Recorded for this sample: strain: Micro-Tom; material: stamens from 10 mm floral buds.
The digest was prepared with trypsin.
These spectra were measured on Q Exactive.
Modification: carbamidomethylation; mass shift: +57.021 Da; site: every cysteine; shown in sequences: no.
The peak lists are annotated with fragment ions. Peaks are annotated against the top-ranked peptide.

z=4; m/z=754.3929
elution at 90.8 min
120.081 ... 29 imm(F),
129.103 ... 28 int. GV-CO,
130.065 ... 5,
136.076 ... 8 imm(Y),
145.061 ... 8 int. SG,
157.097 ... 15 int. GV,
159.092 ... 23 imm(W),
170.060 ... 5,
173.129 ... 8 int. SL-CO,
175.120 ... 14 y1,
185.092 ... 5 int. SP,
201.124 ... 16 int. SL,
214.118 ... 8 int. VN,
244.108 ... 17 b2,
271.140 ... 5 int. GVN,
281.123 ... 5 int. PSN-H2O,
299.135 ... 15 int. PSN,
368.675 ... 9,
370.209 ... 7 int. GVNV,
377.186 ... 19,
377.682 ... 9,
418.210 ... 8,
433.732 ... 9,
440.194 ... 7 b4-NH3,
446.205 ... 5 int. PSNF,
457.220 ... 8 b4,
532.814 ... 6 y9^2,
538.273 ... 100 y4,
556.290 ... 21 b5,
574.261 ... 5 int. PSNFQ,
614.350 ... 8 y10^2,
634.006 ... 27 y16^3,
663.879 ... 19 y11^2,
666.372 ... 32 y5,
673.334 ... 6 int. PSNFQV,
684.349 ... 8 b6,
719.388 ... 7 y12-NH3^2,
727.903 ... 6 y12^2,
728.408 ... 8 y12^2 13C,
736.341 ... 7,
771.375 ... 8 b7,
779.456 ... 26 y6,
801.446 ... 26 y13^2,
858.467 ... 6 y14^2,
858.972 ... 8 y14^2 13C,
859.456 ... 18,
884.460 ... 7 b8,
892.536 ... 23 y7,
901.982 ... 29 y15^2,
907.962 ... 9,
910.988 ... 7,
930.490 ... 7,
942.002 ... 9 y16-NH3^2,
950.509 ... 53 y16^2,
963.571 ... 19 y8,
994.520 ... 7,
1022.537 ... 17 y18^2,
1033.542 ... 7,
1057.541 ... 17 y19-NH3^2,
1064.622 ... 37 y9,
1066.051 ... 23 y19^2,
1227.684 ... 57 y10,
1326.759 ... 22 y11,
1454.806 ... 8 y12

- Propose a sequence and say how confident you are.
  WGVNVQSLSGSPSNFQVYTALLKPHER (0.99)

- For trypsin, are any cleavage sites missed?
  Zero missed sites.

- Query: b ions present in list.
  b2, b4, b5, b6, b7 and b8.